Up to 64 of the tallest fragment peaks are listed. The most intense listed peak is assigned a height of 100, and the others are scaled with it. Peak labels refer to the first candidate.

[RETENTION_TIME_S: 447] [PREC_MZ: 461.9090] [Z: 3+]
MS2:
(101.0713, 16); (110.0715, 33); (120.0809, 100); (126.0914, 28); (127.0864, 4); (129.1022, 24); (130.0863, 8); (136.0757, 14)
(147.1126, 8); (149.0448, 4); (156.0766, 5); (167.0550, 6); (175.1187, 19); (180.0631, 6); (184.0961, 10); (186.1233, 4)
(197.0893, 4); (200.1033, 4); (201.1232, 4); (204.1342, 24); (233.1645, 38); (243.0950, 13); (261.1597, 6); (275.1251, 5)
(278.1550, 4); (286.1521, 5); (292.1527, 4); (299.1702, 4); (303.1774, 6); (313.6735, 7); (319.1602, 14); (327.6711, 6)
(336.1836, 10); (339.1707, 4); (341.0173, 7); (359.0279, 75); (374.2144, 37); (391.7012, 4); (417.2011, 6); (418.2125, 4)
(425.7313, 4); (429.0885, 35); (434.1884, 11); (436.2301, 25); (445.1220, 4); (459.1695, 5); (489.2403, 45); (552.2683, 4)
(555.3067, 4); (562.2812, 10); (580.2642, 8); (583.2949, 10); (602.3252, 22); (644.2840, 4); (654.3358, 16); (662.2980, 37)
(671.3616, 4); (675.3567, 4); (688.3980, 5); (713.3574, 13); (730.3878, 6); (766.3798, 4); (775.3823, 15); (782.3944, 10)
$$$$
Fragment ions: 175.1187 y1 +R; 303.1774 y2 +Q; 374.2144 y3 +A; 489.2403 y4 +D; 602.3252 y5 +L; 730.3878 y6 +Q; 299.1702 b2 +K[+42.0106]Q; 436.2301 b3 +H; 583.2949 b4 +F; 292.1527 b4++; 654.3358 b5 +A; 327.6711 b5++; 782.3944 b6 +Q; 391.7012 b6++; 286.1521 y2-NH3; 713.3574 y6-NH3; 319.1602 b5-NH3++; 555.3067 a4; 200.1033 int(AQ); 101.0713 Q immonium; 110.0715 H immonium; 120.0809 F immonium; 126.0914 K(ac)-NH3 immonium
Peptide call: K[+42.0106]QHFAQLDAQR (99%)
Mods: acetylation on K1 | Formula: C60H94N20O18 | Theoretical neutral mass: 1382.7055 Da | Explained intensity: 49% | Backbone bonds with an ion: 9 of 10 | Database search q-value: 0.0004 | Protein: DUF349 domain-containing protein (SCO1511, Q8CK26) | Residues: 185-195 | Order taken from the database: K1-Q2

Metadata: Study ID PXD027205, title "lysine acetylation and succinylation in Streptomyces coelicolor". This one is from Streptomyces coelicolor. The study maps lysine acetylation and succinylation in Streptomyces coelicolor and tests how deleting the sirtuin-type deacylases CobB1 and CobB2 changes them. Wild type was profiled for the acetylome, and wild type, ∆SccobB1 and ∆SccobB2 were quantified in three biological replicates after antibody enrichment of acetylated or succinylated peptides. Experimental condition: strain: M145; material: mycelium cells; medium: TSB with 50 mM glucose; time: log phase, 2 days. Digestion enzyme: trypsin. MS instrument: Q Exactive HF-X | fragmentation: HCD.